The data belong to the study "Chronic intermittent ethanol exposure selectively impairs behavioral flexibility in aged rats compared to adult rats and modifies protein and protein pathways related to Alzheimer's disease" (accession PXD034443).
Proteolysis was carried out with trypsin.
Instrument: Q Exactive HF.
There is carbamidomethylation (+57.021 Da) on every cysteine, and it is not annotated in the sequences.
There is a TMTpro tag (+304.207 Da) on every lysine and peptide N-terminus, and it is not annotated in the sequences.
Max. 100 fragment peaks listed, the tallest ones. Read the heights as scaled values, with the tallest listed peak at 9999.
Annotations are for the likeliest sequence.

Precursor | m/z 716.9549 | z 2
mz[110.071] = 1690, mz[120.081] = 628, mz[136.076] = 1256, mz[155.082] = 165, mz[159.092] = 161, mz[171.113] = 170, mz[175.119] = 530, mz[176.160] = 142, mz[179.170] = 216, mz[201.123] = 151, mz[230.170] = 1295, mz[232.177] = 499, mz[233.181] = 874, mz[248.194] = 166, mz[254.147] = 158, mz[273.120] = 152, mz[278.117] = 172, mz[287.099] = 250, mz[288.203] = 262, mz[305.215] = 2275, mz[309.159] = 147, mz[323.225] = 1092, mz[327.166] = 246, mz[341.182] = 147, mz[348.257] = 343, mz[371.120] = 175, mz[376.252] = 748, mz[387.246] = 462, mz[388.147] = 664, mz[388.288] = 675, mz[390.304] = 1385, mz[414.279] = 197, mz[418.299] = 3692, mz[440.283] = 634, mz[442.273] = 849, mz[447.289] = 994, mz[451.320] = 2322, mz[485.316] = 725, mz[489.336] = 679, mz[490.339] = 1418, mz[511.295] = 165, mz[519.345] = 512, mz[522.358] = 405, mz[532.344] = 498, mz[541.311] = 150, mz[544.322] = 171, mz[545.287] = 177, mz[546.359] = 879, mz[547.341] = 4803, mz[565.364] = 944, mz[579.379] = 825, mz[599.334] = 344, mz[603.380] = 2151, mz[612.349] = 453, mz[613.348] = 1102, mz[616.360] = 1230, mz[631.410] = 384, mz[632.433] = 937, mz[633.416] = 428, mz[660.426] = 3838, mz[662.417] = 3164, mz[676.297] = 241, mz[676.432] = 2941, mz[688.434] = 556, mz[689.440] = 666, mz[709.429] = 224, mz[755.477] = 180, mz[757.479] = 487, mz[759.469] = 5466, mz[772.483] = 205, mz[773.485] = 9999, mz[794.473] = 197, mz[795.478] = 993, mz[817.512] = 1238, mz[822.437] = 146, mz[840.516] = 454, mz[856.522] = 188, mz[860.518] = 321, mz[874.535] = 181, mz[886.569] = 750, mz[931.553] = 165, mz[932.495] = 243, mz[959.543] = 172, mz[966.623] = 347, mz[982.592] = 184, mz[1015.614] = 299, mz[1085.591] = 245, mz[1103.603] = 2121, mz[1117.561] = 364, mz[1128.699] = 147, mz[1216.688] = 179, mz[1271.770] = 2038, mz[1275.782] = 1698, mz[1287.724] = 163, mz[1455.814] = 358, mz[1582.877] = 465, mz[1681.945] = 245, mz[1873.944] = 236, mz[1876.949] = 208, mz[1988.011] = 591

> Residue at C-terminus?
Lysine, i.e. K.

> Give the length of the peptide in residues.
The peptide is 8 residues long.

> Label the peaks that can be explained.
451.320 -> y1 +K, 522.358 -> y2 +A, 579.379 -> y3 +G, 676.432 -> y4 +P, 773.485 -> y5 +P, 387.246 -> y5^2+, 886.569 -> y6 +L, 1015.614 -> y7 +E, 418.299 -> b1 +L, 547.341 -> b2 +E, 660.426 -> b3 +L, 757.479 -> b4 +P, 982.592 -> b7 +PGA, 390.304 -> a1, 519.345 -> a2, 632.433 -> a3, 305.215 -> cleaved tag

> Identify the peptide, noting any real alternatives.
{"LELPPGAK": 0.99}

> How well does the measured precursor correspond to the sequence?
That is an error of +0.4 ppm, since the calculated m/z is 716.9546.